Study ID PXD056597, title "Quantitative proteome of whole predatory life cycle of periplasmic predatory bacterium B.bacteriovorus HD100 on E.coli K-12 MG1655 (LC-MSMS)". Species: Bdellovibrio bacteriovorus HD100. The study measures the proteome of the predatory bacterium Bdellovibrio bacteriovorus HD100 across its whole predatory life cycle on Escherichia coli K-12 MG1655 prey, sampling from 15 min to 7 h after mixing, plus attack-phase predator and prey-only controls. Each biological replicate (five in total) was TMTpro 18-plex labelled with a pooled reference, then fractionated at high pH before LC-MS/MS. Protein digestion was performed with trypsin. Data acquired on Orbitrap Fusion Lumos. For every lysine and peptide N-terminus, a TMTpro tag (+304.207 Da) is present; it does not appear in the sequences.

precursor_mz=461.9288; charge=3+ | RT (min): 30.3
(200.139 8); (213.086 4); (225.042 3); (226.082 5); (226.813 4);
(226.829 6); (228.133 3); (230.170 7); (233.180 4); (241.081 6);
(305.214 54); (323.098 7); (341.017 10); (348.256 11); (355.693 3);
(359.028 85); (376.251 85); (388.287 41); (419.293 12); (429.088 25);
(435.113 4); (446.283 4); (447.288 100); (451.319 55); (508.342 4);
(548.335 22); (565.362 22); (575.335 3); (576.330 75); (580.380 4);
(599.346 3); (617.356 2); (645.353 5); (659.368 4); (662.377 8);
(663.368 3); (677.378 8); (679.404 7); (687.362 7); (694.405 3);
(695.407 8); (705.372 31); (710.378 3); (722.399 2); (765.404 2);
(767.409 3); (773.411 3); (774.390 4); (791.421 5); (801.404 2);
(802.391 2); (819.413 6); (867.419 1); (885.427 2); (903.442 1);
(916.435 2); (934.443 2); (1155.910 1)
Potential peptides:
#1 AAEENNK [very strong, 99%]
Elemental formula: C46[13C]14H100N12[15N]4O20
Precursor mass error: -0.4 ppm
Explained intensity: 64%
Bonds covered: 6 of 6
Protein match: Ribosome-binding ATPase YchF (ychF, Q6MJR2)
Measured neutral mass: 1382.765 Da
Residues the ladder does not order: none
Peak assignments:
451.319 → y1
565.362 → y2
679.404 → y3
376.251 → b1
447.288 → b2
576.330 → b3
705.372 → b4
819.413 → b5
662.377 → y3-NH3
791.421 → y4-NH3
687.362 → b4-H2O
801.404 → b5-H2O
802.391 → b5-NH3
916.435 → b6-NH3
348.256 → a1
419.293 → a2
548.335 → a3
677.378 → a4
305.214 → cleaved tag